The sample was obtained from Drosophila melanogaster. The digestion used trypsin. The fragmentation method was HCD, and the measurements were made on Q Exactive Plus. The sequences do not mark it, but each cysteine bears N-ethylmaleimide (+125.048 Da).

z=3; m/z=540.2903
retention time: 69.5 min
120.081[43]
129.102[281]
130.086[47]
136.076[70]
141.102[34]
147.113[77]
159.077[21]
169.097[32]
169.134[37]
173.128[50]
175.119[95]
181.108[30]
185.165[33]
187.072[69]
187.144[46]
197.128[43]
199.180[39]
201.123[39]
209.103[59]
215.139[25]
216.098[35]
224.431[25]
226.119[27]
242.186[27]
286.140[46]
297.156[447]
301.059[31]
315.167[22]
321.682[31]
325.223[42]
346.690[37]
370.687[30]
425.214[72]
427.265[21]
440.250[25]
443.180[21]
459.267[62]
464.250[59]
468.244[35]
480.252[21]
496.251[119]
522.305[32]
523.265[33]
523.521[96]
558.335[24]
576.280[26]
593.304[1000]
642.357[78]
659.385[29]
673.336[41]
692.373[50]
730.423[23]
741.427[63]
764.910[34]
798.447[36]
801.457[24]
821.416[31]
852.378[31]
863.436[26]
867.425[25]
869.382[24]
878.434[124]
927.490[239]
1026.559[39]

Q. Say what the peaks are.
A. 175.12 [y(1) +R]; 425.21 [y(3) +SY]; 496.25 [y(4) +A]; 593.30 [y(5) +P]; 297.16 [y(5)^2]; 692.37 [y(6) +V]; 346.69 [y(6)^2]; 821.42 [y(7) +E]; 878.43 [y(8) +G]; 242.19 [b(2) +IK]; 427.27 [b(4) +GQ]; 642.36 [b(6) +SQ]; 321.68 [b(6)^2]; 741.43 [b(7) +V]; 798.45 [b(8) +G]; 927.49 [b(9) +E]; 464.25 [b(9)^2]; 1026.56 [b(10) +V]; 576.28 [y(5)-NH3]; 480.25 [y(9)-H2O^2]; 141.10 [b(3)-H2O^2]; 159.08 [internal-AS]; 169.10 [internal-PA]; 169.13 [internal-VP-CO]; 187.07 [internal-GE]; 197.13 [internal-VP]; 216.10 [internal-QS]; 286.14 [internal-VGE]; 315.17 [internal-SQV]; 136.08 [imm. Y]

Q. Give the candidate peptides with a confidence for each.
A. IKGQSQVGEVPASYR [99%]

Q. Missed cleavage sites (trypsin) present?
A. The missed-cleavage count is 1, with no cut after K2.